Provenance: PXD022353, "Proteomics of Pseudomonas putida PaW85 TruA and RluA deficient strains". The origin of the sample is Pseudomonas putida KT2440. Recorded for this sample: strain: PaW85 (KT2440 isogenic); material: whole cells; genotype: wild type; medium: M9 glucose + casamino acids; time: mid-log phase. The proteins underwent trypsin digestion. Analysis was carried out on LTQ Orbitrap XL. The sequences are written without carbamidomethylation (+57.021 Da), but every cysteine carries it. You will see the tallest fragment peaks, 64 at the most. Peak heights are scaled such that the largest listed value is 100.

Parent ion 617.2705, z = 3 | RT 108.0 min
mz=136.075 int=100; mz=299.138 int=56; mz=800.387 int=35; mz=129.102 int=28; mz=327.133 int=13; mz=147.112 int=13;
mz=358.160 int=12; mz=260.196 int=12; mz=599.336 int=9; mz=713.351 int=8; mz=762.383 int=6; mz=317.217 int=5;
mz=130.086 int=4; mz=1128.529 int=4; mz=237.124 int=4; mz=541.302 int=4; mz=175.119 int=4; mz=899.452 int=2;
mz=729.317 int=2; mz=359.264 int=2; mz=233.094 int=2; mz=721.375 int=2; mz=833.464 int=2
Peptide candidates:
1. YYMTYDNVSGDHSGLK | moderate, 75%
2. YYMTYDNVSGDHSGIK | very low, 25%
Assignments, assuming the first:
mz=136.075 int=100 (imm(Y)); mz=299.138 int=56 (a2); mz=800.387 int=35 (y8); mz=129.102 int=28 (y1-H2O); mz=327.133 int=13 (b2); mz=147.112 int=13 (y1);
mz=358.160 int=12 (n/a); mz=260.196 int=12 (y2); mz=599.336 int=9 (n/a); mz=713.351 int=8 (y7); mz=762.383 int=6 (n/a); mz=317.217 int=5 (y3);
mz=130.086 int=4 (y1-NH3); mz=1128.529 int=4 (y11); mz=237.124 int=4 (n/a); mz=541.302 int=4 (y5); mz=175.119 int=4 (n/a); mz=899.452 int=2 (y9);
mz=729.317 int=2 (n/a); mz=359.264 int=2 (n/a); mz=233.094 int=2 (int MT); mz=721.375 int=2 (n/a); mz=833.464 int=2 (n/a)